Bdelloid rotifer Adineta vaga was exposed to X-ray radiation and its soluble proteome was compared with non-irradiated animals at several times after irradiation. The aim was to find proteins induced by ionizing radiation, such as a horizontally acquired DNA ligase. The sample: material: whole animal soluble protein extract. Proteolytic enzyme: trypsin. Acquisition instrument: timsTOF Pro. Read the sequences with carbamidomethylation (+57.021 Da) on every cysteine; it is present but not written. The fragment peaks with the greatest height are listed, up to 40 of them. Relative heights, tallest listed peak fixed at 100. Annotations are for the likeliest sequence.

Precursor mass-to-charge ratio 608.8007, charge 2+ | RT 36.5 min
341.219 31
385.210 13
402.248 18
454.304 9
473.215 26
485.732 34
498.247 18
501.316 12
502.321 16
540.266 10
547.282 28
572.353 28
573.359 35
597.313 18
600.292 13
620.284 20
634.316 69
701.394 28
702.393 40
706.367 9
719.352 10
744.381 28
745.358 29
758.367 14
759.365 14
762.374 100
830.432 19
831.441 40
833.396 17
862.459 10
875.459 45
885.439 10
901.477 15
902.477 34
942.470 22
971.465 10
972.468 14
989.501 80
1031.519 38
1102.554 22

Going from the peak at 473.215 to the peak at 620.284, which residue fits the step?
The step is 147.069; phenylalanine (F) has residue mass 147.068 and matches it.

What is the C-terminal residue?
G, glycine.

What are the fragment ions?
473.22 [y4+] | 620.28 [y5+] | 719.35 [y6+] | 833.40 [y7+] | 485.73 [y8++] | 498.25 [b4+] | 597.31 [b5+] | 744.38 [b6+]

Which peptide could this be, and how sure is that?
{"FVHNVFPYHG": 0.99}

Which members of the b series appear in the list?
b4, b5 and b6.

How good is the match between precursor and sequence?
The calculated m/z is 608.7985, so the error is +3.5 ppm.